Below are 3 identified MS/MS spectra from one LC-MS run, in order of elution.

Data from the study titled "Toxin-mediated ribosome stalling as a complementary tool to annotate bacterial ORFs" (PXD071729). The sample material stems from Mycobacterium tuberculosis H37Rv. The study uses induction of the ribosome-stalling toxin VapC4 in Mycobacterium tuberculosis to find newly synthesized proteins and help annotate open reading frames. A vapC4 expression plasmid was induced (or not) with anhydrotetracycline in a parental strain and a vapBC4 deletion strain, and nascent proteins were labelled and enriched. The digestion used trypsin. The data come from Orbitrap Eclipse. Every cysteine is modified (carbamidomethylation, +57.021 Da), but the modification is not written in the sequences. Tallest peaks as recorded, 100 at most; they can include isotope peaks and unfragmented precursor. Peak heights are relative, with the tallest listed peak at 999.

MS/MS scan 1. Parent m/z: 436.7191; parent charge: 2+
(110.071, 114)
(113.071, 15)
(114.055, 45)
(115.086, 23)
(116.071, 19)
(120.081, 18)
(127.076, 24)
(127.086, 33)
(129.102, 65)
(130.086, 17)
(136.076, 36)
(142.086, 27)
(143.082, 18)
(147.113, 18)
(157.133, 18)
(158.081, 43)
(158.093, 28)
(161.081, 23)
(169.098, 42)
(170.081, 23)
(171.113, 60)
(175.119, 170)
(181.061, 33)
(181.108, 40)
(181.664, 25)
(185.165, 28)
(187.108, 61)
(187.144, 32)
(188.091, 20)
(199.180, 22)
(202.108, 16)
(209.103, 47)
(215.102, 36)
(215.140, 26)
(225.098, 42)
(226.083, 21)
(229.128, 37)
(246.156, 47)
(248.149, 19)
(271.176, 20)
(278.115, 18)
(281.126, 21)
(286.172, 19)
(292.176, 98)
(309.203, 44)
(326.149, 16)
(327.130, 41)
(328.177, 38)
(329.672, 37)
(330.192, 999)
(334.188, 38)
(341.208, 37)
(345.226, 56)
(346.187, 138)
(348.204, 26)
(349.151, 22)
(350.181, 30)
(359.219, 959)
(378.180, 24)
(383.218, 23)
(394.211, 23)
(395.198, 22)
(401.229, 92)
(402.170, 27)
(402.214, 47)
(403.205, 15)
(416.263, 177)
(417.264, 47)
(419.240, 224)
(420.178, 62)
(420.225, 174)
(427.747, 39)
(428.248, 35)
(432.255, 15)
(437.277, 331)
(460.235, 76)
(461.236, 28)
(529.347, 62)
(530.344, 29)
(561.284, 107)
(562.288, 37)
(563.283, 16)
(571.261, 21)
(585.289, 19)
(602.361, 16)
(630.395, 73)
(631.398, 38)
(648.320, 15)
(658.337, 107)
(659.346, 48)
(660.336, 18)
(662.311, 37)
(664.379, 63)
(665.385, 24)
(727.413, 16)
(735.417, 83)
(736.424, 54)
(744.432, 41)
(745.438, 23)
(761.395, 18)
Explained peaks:
y1 175.119
y4 460.235
y5 561.284
y6 658.337
y6²⁺ 329.672
b2 215.102
y1-NH3 158.093
y7-H2O²⁺ 378.180
b4-H2O 395.198
a2 187.108
y4 isotope 461.236
y5 isotope 562.288
y6 isotope 659.346
Leading candidate: VDPTGPMR, good, 90%
Matched intensity: 12%
Stretches of unproven order: V1-D2, G5-M7
Likely co-fragmented peptide: QNTLAVAR [z=2] - y2 246.156, y3 345.226, y4 416.263, y5 529.347, y6 630.395

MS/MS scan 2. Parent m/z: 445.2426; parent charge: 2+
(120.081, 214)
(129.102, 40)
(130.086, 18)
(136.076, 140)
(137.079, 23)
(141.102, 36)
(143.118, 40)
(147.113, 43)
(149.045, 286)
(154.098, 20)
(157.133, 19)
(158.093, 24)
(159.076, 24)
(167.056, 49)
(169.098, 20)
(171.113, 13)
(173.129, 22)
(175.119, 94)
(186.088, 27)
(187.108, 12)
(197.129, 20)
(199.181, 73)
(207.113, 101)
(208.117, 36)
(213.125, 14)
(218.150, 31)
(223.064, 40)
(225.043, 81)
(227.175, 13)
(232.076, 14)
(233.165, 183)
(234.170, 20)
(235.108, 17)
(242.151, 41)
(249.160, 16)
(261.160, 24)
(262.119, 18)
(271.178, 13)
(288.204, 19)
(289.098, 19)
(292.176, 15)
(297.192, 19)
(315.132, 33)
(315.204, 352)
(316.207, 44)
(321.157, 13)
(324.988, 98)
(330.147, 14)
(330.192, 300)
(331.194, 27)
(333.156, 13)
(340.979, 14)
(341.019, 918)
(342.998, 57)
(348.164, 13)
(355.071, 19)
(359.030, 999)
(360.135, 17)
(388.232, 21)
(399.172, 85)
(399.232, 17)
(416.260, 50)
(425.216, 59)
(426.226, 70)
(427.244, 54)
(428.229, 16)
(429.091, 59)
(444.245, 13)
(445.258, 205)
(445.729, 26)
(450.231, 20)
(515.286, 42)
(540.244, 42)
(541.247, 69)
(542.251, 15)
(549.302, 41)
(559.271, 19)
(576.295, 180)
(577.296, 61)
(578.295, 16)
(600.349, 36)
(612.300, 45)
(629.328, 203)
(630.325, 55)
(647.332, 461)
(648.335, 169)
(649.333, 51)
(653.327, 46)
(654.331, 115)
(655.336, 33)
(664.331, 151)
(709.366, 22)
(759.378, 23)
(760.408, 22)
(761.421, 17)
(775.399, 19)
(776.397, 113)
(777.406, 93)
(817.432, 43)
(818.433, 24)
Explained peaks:
y1 147.113
y2 218.150
y3 315.204
y5 515.286
y6 629.328
y7 776.397
b2 261.160
y1-H2O 129.102
y1-NH3 130.086
y3-H2O 297.192
y6-NH3 612.300
y7-NH3 759.378
b4-H2O 428.229
b6-H2O 654.331
a2 233.165
internal NAE 315.132
internal FNA 333.156
Imm-F 120.081
a2 isotope 234.170
y3 isotope 316.207
b6-H2O isotope 655.336
y7 isotope 777.406
Leading candidate: LFNAEPAK, firm, 99%
Matched intensity: 22%
Stretches of unproven order: A4-E5
Likely co-fragmented peptide: AGIACQLR [z=2] - y1 175.119, b3 242.151, y2 288.204, y3 416.260, y4 576.295, y5 647.332, y7 817.432

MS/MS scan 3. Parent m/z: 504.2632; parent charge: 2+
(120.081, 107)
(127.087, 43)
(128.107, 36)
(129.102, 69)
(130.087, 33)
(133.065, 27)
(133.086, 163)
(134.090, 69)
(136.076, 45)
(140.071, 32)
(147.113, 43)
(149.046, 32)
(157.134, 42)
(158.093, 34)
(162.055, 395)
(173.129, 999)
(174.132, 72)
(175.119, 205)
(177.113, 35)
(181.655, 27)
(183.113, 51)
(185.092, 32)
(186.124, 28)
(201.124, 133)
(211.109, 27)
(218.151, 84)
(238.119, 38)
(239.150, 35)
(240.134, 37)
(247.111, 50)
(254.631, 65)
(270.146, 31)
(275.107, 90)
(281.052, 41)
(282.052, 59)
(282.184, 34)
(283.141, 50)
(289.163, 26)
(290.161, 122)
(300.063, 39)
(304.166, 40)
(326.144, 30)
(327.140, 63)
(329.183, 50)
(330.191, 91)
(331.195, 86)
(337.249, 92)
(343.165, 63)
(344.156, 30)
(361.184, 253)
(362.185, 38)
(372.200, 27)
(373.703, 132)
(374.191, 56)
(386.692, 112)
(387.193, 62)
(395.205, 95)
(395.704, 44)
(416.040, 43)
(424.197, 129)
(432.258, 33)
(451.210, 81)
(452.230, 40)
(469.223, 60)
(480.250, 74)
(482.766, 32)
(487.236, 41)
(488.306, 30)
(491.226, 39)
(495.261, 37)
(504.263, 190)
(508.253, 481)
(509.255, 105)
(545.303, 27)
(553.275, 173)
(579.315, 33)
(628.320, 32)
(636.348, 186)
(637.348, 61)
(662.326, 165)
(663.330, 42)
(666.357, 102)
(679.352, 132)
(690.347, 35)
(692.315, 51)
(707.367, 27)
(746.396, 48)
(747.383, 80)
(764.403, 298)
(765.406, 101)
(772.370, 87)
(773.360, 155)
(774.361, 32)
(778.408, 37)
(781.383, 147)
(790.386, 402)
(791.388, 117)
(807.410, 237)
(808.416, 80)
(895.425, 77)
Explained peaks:
y1 147.113
y2 218.151
y4 480.250
y5 579.315
y5²⁺ 290.161
y6 707.367
y7 778.408
b7 790.386
y1-H2O 129.102
y1-NH3 130.087
y2-NH3 201.124
y6-NH3 690.347
b3-H2O 283.141
b7-H2O 772.370
b7-NH3 773.360
prec-H2O²⁺ 495.261
prec²⁺ 504.263
Imm-F 120.081
b7-NH3 isotope 774.361
b7 isotope 791.388
Leading candidate: QTAQVFDAK, firm, 99%
Matched intensity: 20%
Stretches of unproven order: Q1-T2, F6-D7
Likely co-fragmented peptide: LNDITYNR [z=2] - y1 175.119, y2 289.163, b3 343.165, y4 553.275, y5 666.357, y6 781.383, y7 895.425